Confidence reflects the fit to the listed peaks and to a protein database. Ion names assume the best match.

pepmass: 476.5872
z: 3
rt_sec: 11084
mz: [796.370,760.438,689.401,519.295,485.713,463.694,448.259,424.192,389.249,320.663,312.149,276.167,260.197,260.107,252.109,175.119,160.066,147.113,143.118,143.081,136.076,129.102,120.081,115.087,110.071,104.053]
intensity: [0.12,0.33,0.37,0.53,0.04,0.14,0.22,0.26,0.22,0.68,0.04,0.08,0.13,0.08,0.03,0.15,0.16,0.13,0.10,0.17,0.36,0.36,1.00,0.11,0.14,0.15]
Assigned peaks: 147.113 [y1]; 260.197 [y2]; 448.259 [y4]; 519.295 [y5]; 689.401 [y7]; 760.438 [y8]; 424.192 [b4]; 796.370 [b8]; 129.102 [y1-H2O]; 252.109 [internal HN]; 260.107 [internal AGM]; 104.053 [immonium M]; 110.071 [immonium H]; 120.081 [immonium F]
Interpretation: ATHNPFAGLAGMLK, very high, 99%
Theoretical neutral mass: 1426.7391 Da; Error: +0.5 ppm; Explained intensity: 63%; Species: Pseudomonas putida; Order not fixed by the main ion series: A1-N4, P5-F6, G11-M12

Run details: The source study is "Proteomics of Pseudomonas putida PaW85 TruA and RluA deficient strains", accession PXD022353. Source species: Pseudomonas putida KT2440. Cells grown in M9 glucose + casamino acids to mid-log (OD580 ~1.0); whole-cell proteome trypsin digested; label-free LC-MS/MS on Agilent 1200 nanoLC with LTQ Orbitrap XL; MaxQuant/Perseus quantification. The sample: strain: PaW85 (KT2440 isogenic); material: whole cells; genotype: wild type; medium: M9 glucose + casamino acids; time: mid-log phase. Digestion: trypsin. Acquisition was done on LTQ Orbitrap XL.